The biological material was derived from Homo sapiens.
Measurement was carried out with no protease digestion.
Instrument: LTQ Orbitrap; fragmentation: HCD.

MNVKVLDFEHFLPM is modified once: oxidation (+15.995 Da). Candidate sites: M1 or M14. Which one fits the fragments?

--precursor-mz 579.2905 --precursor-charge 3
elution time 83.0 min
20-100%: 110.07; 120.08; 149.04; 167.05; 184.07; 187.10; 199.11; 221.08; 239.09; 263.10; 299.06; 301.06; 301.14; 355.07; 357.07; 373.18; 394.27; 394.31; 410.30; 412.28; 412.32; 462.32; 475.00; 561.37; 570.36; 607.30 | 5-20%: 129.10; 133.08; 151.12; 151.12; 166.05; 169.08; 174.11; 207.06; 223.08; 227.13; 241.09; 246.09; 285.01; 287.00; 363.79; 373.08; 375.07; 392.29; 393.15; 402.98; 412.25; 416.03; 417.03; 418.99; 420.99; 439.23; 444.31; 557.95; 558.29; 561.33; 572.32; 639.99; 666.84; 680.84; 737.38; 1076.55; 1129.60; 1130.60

The peptide is MNVKVLDFEHFLPM(+15.99), with the modification on M14. For y1 at 166.05, y2 at 263.10 and b10++ at 607.30, M14 gives a match and placement on M1 gives none.

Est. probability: 99%
Peak assignments: 166.05 y1, 263.10 y2, 246.09 b2, 572.32 b5, 1076.55 b9, 607.30 b10++, 680.84 b11++, 737.38 b12++, 199.11 y2-CH4SO, 557.95 parent-CH4SO+++, 110.07 H immonium, 120.08 F immonium